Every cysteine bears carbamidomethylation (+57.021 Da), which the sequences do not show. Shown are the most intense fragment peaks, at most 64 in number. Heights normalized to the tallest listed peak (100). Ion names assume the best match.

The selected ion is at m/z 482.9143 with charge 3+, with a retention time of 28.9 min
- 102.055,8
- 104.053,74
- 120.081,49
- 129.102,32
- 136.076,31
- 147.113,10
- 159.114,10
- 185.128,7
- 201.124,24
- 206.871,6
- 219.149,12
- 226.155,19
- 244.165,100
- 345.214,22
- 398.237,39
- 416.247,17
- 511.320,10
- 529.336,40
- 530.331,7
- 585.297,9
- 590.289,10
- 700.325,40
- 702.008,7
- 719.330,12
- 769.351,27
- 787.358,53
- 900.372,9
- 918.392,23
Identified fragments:
147.11,y1
244.17,y2
345.21,y3
416.25,y4
529.34,y5
585.30,b5
700.33,b6
787.36,b7
918.39,b8
129.10,y1-18
226.16,y2-18
398.24,y4-18
511.32,y5-18
769.35,b7-18
201.12,a2
185.13,internal-LA
102.06,imm E
104.05,imm M
Peptide call: DLRAEDSMLATPK, very high
Mods: none
Mass error: +1.8 ppm
Explained intensity: 78%
Source protein: beta-glucosidase (CCNA_01162, A0A0H3C5R6)
Residues: 213-225
Species: Caulobacter vibrioides
Observed mass: 1445.721 Da
Order taken from the database: D1-E5

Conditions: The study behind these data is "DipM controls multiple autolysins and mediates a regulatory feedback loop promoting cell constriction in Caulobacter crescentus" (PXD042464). Sample: Caulobacter vibrioides. The study maps protein interaction partners of the cell-division regulator DipM and its autolysin targets in Caulobacter crescentus by crosslinking co-immunoprecipitation and mass spectrometry. These runs belong to the SdpA-FLAG bait experiment, in which the FLAG-tagged lytic transglycosylase SdpA is compared with an untagged SdpA control strain. Conditions of this sample: strain: NA1000 derivative; material: cells; extract: anti-FLAG co-immunoprecipitation after formaldehyde crosslinking. Proteins were cut into peptides with trypsin. Fragmentation by HCD; spectra measured on Q Exactive Plus.